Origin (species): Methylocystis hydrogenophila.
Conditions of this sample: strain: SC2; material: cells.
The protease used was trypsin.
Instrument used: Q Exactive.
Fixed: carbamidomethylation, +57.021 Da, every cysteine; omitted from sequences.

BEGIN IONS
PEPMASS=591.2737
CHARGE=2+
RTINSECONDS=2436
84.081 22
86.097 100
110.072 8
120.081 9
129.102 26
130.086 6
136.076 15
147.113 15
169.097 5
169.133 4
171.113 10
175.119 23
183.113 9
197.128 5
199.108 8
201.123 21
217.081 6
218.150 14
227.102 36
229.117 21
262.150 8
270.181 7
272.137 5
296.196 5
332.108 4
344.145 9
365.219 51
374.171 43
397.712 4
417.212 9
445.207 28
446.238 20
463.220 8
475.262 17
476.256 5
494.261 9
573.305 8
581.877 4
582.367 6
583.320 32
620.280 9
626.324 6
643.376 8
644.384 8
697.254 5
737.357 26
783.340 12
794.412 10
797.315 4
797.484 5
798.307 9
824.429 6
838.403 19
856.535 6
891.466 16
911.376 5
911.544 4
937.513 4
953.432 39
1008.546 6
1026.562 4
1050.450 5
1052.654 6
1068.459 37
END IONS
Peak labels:
* 86.097 = imm. L/I
* 953.432 = y8+
* 1068.459 = y9+
* 737.357 = y6+
* 175.119 = y1+
* 201.123 = a2+
* 229.117 = b2+
* 838.403 = y7+
* 475.262 = y4+
* 120.081 = imm. F
* 344.145 = b3+
* 262.150 = y2+
* 1050.450 = y9-H2O+
* 332.108 = internal DDT
Possible peptides: {"IDDTFDNVSR": "very strong, 99%"}
PTMs: none
Calculated mass: 1180.5360 Da
Matched intensity: 37%
Cleavages seen: 7 of 9
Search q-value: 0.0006
Neutral mass: 1180.533 Da
Probably co-isolated: RDNPELVLAR, charge 2, m/z 591.83; its peaks: b2+ 272.137, y7+ 797.484, b7+ 824.429, b8+ 937.513, b9+ 1008.546, y9+ 1026.562